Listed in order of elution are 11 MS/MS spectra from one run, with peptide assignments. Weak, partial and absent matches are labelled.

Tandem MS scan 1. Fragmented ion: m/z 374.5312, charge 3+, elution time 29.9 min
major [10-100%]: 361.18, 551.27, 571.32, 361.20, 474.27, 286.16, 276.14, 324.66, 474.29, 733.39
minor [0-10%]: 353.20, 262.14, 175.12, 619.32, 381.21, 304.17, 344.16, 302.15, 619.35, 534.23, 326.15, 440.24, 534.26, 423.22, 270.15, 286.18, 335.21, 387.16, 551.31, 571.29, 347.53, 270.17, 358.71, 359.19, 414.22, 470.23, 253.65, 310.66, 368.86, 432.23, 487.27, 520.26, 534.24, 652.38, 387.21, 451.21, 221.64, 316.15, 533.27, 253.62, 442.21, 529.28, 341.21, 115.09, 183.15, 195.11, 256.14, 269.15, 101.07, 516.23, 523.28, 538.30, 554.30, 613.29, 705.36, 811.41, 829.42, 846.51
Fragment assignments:
* 361.18 = y3
* 551.27 = b4
* 571.32 = y5
* 474.27 = y4
* 286.16 = y5 2+
* 276.14 = b2
* 324.66 = b5 2+
* 175.12 = y1
* 381.21 = b6 2+
* 304.17 = y2
* 344.16 = y3-NH3
* 534.23 = b4-NH3
* 368.86 = parent-NH3 3+
* 316.15 = b5-NH3 2+
* 101.07 = immonium Q
* 554.30 = y5-NH3
* 829.42 = y7-NH3
Best match: M(ox)KFQPLGER
Match confidence: 0.99
Modifications: oxidation on M1
Elemental formula: C49H80N14O14S
Species: Helicobacter pylori
Residues the ladder does not order: M1-K2, F3-Q4

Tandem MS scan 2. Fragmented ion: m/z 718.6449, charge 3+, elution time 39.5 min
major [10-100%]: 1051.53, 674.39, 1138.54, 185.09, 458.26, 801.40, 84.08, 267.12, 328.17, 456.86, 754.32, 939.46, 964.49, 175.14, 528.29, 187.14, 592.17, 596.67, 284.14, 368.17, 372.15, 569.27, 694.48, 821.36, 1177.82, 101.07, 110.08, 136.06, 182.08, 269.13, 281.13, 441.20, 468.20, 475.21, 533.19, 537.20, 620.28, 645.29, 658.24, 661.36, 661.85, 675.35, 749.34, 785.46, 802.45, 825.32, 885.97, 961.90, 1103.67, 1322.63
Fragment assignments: no ion series assigned
Best match: none found

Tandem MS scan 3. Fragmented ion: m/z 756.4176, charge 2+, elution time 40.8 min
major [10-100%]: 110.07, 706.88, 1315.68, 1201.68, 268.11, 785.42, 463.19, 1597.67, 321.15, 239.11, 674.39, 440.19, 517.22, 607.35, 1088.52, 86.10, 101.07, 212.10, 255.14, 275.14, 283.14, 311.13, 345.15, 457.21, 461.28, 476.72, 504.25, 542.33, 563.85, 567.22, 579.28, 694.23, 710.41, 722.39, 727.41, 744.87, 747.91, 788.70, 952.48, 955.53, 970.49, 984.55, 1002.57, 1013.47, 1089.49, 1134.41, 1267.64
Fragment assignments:
* 706.88 = y13 2+
* 1315.68 = y12
* 1201.68 = y11
* 785.42 = y7-NH3
* 674.39 = y6
* 86.10 = immonium L/I
* 542.33 = y5-H2O
* 579.28 = b6-H2O
* 747.91 = parent-NH3 2+
* 952.48 = b9
* 984.55 = y9-H2O
* 1002.57 = y9
Best match: VPNAQSLQNVVSQK
Match confidence: 0.90
Modifications: none
Elemental formula: C64H110N20O22
Residues the ladder does not order: A4-Q5, S6-Q8, V10-K14

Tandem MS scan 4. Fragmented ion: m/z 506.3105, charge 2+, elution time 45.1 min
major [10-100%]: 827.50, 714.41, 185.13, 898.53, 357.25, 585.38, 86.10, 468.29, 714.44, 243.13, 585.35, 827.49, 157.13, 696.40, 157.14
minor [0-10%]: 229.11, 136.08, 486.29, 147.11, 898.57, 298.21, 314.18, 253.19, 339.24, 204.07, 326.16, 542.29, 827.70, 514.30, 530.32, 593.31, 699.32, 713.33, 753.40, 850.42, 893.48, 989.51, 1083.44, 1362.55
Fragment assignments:
* 714.41 = y6
* 185.13 = b2
* 898.53 = y8
* 357.25 = y3
* 86.10 = immonium L/I
* 468.29 = y4-H2O
* 243.13 = int. IE
* 827.49 = y7
* 696.40 = y6-H2O
* 486.29 = y4
* 147.11 = y1
* 339.24 = y3-H2O
Best match: IAIEVEPLK
Match confidence: 0.99
Modifications: none
Elemental formula: C47H82N10O14
Species: Helicobacter pylori
Residues the ladder does not order: E4-V5, P7-L8

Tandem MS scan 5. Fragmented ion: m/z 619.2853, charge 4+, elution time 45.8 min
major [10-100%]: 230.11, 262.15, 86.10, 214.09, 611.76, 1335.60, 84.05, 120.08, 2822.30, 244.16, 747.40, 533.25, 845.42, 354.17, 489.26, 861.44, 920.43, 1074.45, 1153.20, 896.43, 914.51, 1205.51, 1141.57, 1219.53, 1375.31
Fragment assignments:
* 262.15 = y2
* 86.10 = immonium L/I
* 611.76 = y11 2+
* 1335.60 = y12
Best match: KINNDEFFMIGDNRDNSSDSR
Match confidence: 0.40
Runners-up: something unlisted 0.60

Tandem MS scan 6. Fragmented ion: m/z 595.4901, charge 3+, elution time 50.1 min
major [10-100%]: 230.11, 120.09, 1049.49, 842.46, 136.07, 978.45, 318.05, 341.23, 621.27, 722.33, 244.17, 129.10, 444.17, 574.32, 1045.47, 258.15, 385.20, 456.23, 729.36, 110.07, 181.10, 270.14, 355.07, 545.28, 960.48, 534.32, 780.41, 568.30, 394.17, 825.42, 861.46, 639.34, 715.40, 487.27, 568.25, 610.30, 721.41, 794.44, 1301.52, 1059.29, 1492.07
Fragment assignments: no ion series assigned
Best match: no peptide assigned

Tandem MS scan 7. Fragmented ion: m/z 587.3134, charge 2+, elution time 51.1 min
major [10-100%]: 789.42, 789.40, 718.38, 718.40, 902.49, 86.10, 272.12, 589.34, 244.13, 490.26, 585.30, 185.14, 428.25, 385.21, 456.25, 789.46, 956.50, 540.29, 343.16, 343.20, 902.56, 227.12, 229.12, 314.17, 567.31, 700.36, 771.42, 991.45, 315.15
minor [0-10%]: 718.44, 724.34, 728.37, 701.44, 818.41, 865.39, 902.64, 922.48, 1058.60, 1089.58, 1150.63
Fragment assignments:
* 718.38 = y7
* 86.10 = immonium L/I
* 456.25 = b4
* 343.16 = b3
* 229.12 = b2
* 700.36 = y7-H2O
Best match: VENLSAENVAK
Match confidence: 0.30
Runners-up: something unlisted 0.70

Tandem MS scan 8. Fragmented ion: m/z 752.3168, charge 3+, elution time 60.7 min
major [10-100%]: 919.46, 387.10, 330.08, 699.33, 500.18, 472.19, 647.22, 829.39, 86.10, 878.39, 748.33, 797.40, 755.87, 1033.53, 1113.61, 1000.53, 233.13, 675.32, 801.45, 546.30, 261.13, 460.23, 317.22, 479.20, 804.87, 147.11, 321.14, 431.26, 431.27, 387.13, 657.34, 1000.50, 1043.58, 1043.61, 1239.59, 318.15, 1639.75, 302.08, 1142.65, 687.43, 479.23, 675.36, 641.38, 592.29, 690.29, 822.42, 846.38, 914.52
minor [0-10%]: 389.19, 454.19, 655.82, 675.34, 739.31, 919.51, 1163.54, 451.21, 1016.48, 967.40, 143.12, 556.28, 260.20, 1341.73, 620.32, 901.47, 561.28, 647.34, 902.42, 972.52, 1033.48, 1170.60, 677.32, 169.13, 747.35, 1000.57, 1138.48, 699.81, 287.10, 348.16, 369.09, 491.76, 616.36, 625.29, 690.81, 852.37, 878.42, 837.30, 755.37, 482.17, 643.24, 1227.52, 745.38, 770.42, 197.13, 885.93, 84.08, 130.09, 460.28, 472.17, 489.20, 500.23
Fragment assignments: no ion series assigned
Best match: unidentified

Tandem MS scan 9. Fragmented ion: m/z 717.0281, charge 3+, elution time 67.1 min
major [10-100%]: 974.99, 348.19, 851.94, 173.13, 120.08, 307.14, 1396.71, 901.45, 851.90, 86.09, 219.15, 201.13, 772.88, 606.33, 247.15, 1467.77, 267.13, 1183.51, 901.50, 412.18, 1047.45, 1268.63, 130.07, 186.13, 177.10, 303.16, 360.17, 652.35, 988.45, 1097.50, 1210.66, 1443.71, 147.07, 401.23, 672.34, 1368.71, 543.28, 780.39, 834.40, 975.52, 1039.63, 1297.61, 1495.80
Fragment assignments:
* 974.99 = y16 2+
* 348.19 = b3
* 173.13 = a2
* 120.08 = immonium F
* 307.14 = y2
* 1396.71 = b12-H2O
* 901.45 = y15 2+
* 851.90 = y14 2+
* 86.09 = immonium L/I
* 201.13 = b2
* 772.88 = y12 2+
* 606.33 = y5
* 1268.63 = y10
Best match: SLFVSAFETFREESLVC(cam)K
Match confidence: 0.90
Modifications: carbamidomethylation on C17
Elemental formula: C97H149N23O30S
Species: Helicobacter pylori
Residues the ladder does not order: S1-L2, S5-A6, F7-E8, T9-E13, S14-V16, C17-K18

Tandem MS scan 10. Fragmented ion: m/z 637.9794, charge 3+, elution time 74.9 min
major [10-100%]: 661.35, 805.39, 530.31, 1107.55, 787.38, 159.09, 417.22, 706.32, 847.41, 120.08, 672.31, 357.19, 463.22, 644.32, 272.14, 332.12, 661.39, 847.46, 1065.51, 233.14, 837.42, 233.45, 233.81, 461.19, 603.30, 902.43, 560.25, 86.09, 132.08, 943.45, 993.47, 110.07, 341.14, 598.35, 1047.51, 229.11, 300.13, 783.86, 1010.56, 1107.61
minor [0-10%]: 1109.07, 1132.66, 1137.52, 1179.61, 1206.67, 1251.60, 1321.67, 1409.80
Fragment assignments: no ion series assigned
Best match: unidentified

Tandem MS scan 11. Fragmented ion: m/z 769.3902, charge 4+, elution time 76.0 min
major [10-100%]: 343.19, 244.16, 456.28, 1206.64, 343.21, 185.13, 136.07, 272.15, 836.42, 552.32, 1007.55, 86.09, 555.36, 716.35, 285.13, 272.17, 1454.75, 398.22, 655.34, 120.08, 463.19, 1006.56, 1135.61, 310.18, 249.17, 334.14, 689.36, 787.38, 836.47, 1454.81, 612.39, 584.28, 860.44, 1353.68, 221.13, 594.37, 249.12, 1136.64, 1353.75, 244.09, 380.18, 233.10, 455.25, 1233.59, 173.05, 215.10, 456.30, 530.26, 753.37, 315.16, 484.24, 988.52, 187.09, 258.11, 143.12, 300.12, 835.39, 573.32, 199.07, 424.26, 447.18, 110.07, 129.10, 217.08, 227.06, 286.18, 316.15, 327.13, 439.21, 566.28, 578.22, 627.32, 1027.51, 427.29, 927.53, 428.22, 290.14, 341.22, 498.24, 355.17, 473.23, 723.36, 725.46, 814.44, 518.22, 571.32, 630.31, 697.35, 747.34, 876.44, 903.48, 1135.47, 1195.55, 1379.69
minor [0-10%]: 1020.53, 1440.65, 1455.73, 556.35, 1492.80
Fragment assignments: no ion series assigned
Best match: no peptide assigned

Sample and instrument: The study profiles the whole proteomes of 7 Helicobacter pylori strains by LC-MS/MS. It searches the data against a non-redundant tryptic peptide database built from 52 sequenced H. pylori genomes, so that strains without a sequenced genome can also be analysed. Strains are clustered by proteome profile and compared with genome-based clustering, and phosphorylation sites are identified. Sample conditions: organism: Helicobacter pylori. The peptides result from digestion with trypsin.